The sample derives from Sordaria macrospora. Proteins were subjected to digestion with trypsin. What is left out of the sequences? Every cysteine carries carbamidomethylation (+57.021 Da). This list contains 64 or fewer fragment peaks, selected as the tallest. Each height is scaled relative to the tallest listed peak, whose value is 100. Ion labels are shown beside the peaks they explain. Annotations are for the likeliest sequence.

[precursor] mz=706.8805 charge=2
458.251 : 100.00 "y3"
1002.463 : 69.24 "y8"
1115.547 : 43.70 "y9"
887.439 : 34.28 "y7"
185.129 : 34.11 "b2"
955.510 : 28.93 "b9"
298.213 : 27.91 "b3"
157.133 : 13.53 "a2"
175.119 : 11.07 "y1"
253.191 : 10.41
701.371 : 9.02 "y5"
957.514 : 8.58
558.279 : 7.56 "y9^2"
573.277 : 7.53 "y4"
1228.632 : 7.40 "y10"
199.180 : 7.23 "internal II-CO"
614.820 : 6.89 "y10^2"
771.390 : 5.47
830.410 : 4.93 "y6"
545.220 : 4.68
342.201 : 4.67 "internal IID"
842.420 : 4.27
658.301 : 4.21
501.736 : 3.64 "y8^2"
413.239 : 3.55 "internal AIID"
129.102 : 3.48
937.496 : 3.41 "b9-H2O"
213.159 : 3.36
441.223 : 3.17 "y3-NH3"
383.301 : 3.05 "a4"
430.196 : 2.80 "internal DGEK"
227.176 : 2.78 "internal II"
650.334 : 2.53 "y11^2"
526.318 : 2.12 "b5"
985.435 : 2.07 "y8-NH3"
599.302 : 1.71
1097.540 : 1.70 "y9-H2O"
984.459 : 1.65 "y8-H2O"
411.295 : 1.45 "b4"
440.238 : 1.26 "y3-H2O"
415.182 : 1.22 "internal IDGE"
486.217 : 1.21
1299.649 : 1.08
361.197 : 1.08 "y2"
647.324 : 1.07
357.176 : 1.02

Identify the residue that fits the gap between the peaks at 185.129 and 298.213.
The gap comes to 113.084. The residue that fits is leucine or isoleucine (L/I), residue mass 113.084.

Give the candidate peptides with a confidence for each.
LAIIDGEKDPWR (confidence 0.99)

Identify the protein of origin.
Uncharacterized protein (SMACR_01511, A0A8S8ZJU7), residues 465 to 476.